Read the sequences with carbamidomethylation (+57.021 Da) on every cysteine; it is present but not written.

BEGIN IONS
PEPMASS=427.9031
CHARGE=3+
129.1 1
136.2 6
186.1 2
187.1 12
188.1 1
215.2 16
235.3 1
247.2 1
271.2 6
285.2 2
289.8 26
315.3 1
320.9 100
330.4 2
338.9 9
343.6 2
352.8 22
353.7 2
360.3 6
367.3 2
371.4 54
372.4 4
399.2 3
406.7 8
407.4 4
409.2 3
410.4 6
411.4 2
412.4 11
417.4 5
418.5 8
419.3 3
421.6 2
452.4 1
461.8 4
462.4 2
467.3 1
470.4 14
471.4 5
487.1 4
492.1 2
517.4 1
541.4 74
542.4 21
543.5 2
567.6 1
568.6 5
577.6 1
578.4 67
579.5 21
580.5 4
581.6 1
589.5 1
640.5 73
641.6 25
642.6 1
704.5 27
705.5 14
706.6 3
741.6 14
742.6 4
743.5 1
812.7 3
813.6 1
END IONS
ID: RELAAYFANVK - very high
Modified residues: none
Formula: C59H92N16O16
Calculated mass: 1280.6877 Da
Neutral mass: 1280.687 Da
Order taken from the database: R1-L3, F7-A8, N9-V10
Interpreted peaks: 136.2 -> imm. Y, 271.2 -> b5++, 289.8 -> y5++, 352.8 -> b6++, 360.3 -> y3, 371.4 -> y6++ or a3, 399.2 -> b3, 406.7 -> y7++, 417.4 -> b7-H2O++, 461.8 -> b8++, 470.4 -> b4, 471.4 -> b4 13C, 541.4 -> b5, 542.4 -> b5 13C, 568.6 -> b10++, 578.4 -> y5, 579.5 -> y5 13C, 704.5 -> b6, 705.5 -> b6 13C, 741.6 -> y6, 742.6 -> y6 13C

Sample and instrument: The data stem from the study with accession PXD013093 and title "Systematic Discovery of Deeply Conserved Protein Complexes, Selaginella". Sample: Selaginella moellendorffii. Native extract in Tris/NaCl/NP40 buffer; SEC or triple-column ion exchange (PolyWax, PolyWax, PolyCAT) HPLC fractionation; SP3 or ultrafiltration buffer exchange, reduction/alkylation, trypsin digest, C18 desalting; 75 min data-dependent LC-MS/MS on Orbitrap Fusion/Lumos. The sample: run type: fraction series; material: green tissue; extract: native protein extract, size exclusion chromatography; fraction: SEC fraction 33. The protease used was trypsin. For these measurements the instrument was Orbitrap Fusion Lumos. Fragment masses are of low resolution, good to about 0.5 m/z.